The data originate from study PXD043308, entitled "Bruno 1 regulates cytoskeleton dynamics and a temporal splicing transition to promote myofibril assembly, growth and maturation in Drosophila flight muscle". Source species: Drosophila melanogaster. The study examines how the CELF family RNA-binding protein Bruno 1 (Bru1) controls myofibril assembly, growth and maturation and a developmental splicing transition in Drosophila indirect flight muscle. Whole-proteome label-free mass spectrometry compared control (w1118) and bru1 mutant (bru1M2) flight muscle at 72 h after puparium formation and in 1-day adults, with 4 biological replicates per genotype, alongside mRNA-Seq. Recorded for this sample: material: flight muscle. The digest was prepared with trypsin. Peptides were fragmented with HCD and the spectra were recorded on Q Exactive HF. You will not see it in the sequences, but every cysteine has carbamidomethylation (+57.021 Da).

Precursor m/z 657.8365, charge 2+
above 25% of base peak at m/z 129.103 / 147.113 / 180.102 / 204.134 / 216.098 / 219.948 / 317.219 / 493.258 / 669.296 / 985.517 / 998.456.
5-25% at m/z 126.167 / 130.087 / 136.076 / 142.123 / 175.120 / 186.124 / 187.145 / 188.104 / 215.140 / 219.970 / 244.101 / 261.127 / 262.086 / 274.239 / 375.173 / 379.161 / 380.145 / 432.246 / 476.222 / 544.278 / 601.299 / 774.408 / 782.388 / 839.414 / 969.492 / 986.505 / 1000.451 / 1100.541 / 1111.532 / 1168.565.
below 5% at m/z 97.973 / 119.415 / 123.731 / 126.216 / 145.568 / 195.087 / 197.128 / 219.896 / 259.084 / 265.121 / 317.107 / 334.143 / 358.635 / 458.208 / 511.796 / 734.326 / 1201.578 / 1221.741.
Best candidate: ITDPNRGEDIGK
Confidence: near certain, 99%
Chemical formula: C54H91N17O21 | Calculated mass: 1313.6575 Da | Backbone bonds with an ion: 8 of 11 | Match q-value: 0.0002 | Protein's organism: Drosophila melanogaster | Measured neutral mass: 1313.658 Da
Peaks accounted for: 147.113: y1 +K, 204.134: y2 +G, 317.219: y3 +I, 432.246: y4 +D, 774.408: y7 +RGE, 985.517: y9 +PN, 493.258: y9^2+, 1100.541: y10 +D, 1201.578: y11 +T, 601.299: y11^2+, 215.140: b2 +IT, 998.456: b9, 1111.532: b10 +I, 1168.565: b11 +G, 129.103: y1-18, 130.087: y1-17, 186.124: y2-18, 197.128: b2-18, 187.145: a2, 669.296: internal PNRGED